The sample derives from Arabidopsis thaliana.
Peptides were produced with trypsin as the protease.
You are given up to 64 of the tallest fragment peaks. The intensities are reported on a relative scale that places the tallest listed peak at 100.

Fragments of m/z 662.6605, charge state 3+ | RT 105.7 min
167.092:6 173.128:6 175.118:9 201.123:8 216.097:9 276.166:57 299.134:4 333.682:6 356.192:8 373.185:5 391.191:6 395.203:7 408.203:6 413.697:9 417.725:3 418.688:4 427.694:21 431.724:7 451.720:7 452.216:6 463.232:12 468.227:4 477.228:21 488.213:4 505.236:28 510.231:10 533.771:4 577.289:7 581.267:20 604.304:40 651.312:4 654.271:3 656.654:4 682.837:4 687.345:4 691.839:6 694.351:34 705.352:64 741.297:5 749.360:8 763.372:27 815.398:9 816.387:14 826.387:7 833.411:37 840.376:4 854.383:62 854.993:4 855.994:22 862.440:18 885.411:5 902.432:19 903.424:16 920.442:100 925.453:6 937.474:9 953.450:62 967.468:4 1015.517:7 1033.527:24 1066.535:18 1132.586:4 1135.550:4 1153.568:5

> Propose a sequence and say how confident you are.
* SLH(cam)DALC(cam)VLSQTVNDTR 85%

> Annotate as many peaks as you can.
173.128 [a2], 175.118 [y1], 201.123 [b2], 216.097 [SQ internal], 276.166 [y2], 373.185 [y3-H2O], 391.191 [y3], 395.203 [b3], 408.203 [y7-H2O 2+], 418.688 [b7-H2O 2+], 427.694 [b7 2+], 451.720 [y8-H2O 2+], 452.216 [y8-NH3 2+], 468.227 [b8-H2O 2+], 477.228 [b8 2+], 488.213 [y4-NH3], 505.236 [y4], 510.231 [b4], 533.771 [b9 2+], 577.289 [b10 2+], 581.267 [b5], 604.304 [y5], 656.654 [prec-H2O 3+], 682.837 [b12-H2O 2+], 687.345 [y6-H2O], 691.839 [b12 2+], 694.351 [b6], 705.352 [y6], 815.398 [y7-H2O], 816.387 [y7-NH3], 826.387 [a7], 833.411 [y7], 854.383 [b7], 902.432 [y8-H2O], 920.442 [y8], 925.453 [a8], 953.450 [b8], 1015.517 [y9-H2O], 1033.527 [y9], 1066.535 [b9], 1132.586 [y10], 1135.550 [b10-H2O], 1153.568 [b10]

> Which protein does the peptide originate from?
T-complex protein 1 subunit beta (CCT2, Q940P8), residues 384 to 400.